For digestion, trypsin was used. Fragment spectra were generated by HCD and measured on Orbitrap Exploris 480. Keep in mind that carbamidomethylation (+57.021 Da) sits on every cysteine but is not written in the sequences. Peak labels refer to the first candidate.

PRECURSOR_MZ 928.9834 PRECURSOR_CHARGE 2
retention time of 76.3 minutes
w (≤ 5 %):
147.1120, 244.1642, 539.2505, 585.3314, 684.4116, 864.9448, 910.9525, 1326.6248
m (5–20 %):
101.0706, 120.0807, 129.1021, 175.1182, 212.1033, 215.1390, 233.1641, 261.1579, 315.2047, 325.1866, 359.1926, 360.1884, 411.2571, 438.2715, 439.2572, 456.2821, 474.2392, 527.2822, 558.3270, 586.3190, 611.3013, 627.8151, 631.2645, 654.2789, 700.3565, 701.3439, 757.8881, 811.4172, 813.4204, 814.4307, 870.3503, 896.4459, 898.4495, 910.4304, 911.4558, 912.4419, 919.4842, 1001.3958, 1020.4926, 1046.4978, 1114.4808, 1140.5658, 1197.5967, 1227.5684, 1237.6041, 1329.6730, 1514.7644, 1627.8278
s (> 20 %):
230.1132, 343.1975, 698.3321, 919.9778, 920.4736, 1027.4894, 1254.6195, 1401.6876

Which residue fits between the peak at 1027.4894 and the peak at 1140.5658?
Spacing 113.0764 -> leucine or isoleucine (L/I), residue mass 113.0841.

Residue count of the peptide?
Number of residues: 17.

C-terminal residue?
R = arginine.

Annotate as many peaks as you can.
a1 101.0706, Imm-F 120.0807, y1 175.1182, b2-H2O 212.1033, TL internal 215.1390, b2 230.1132, LF-CO internal 233.1641, LF internal 261.1579, a3 315.2047, b3-H2O 325.1866, b3 343.1975, b4-H2O 438.2715, b4-NH3 439.2572, b4 456.2821, y4 474.2392, b5-H2O 585.3314, b5-NH3 586.3190, y5 611.3013, y12++ 627.8151, y6 698.3321, b7-NH3 700.3565, y13++ 701.3439, y14++ 757.8881, y7 811.4172, y15++ 814.4307, y16++ 864.9448, y8 898.4495, precursor-H2O++ 919.9778, precursor-NH3++ 920.4736, y9 1027.4894, y10 1140.5658, y11 1197.5967, y12-NH3 1237.6041, y12 1254.6195, y13 1401.6876, y14 1514.7644

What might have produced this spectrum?
- QTLLFGGLESISHNANR [high, 99%]

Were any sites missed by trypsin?
Zero.

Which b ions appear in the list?
b2, b3 and b4.

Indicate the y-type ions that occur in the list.
y1, y4, y5, y6, y7, y8, y9, y10, y11, y12, y13, y14, y15 and y16.